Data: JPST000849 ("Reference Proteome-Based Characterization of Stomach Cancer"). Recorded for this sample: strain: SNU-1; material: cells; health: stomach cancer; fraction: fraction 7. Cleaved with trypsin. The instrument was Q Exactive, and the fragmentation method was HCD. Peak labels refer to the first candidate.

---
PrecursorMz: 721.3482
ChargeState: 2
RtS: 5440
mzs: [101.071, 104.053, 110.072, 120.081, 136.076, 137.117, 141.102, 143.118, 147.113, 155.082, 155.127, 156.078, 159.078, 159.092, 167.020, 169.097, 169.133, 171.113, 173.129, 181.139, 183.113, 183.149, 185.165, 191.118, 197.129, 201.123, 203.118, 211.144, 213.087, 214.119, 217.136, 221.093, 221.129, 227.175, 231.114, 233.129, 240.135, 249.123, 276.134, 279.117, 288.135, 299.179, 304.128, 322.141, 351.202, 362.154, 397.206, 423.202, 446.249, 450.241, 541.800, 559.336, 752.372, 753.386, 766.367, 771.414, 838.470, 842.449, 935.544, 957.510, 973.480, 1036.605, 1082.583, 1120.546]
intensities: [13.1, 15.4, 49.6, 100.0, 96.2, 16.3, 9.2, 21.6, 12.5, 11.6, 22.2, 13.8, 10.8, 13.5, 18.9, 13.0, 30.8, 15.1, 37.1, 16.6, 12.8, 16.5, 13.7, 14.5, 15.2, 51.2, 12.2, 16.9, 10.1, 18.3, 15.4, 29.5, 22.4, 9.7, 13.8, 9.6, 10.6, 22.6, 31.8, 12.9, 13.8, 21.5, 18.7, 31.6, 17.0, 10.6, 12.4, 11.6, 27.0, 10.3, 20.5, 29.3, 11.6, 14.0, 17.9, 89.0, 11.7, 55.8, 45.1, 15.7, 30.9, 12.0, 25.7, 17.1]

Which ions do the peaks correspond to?
- 104.053: M immonium
- 120.081: F immonium
- 136.076: Y immonium
- 137.117: y1-H2O
- 155.127: y1
- 221.093: b2
- 299.179: y3
- 304.128: b3-H2O
- 322.141: b3
- 397.206: internal APDL
- 446.249: y4
- 559.336: y5
- 771.414: y7
- 842.449: y8
- 973.480: y9
- 1120.546: y10

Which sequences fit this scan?
YGTFMAPDLFGSK(+8.01), secure, 99%

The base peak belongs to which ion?
m/z: 120.081 | Ion: F immonium | Description: the immonium ion of phenylalanine

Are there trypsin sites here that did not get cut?
No.

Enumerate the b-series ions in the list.
b2 and b3.